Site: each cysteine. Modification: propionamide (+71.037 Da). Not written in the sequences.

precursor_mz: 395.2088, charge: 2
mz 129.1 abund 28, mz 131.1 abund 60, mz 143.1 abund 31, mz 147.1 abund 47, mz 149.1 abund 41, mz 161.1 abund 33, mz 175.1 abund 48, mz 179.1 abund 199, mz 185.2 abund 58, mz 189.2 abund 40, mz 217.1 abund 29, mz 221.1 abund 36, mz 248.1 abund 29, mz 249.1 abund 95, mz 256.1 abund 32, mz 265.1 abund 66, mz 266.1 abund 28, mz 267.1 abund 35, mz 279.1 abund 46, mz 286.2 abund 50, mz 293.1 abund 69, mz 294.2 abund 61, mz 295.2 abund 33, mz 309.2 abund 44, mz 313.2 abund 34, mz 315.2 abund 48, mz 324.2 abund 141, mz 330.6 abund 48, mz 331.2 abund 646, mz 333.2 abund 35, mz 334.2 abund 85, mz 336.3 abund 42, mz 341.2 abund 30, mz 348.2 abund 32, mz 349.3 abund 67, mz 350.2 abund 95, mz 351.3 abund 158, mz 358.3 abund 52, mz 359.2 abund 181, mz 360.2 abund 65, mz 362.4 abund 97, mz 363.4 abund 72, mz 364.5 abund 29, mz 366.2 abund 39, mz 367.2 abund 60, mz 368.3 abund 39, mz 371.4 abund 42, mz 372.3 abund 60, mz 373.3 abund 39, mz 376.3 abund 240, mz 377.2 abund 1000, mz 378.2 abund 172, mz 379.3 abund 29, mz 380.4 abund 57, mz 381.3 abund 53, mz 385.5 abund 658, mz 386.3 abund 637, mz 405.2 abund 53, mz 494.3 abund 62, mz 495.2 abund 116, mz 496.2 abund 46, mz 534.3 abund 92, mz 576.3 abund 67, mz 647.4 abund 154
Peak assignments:
m/z 147.1: y1+
m/z 348.2: y3+
m/z 405.2: y4+
m/z 534.3: y5+
m/z 647.4: y6+
m/z 324.2: y6++
m/z 143.1: b2+
m/z 256.1: b3+
m/z 331.2: y3-NH3+
m/z 367.2: b4-H2O+
Assignment: AALEGNSK
Probability correct: 99%
PTMs: none
Molecular formula: C32H56N10O13
Theoretical neutral mass: 788.4028 Da
Precursor mass error: +0.3 ppm
Intensity explained: 19%
From protein: Cell wall binding protein cwp2 (cwp2, Q183M5)
Taxon: Clostridioides difficile
Precursor neutral mass: 788.403 Da
Order taken from the database: N6-S7

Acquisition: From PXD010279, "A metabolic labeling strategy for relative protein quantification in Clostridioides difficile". Sample: Clostridioides difficile 630. The study establishes 15N metabolic labeling for relative protein quantification in Clostridioides difficile 630Δerm. Cytosolic proteomes of cells grown in complex medium (BHI) and two minimal media (CDMM, CDCM), harvested in late exponential and early stationary phase in biological triplicates, were spiked with a 15N-labelled heavy standard and compared with label-free quantification (NSAF, LFQ). Sample conditions: strain: 630Δerm; material: cells; extract: cytosolic protein fraction; medium: brain heart infusion (BHI) complex medium; time: late exponential phase; internal standard: 15N-labelled cells grown on 15N-CDCM. Protease used: trypsin. Instrument used: LTQ Orbitrap Velos. Fragmentation used: CID. Fragment tolerance: 0.5 m/z.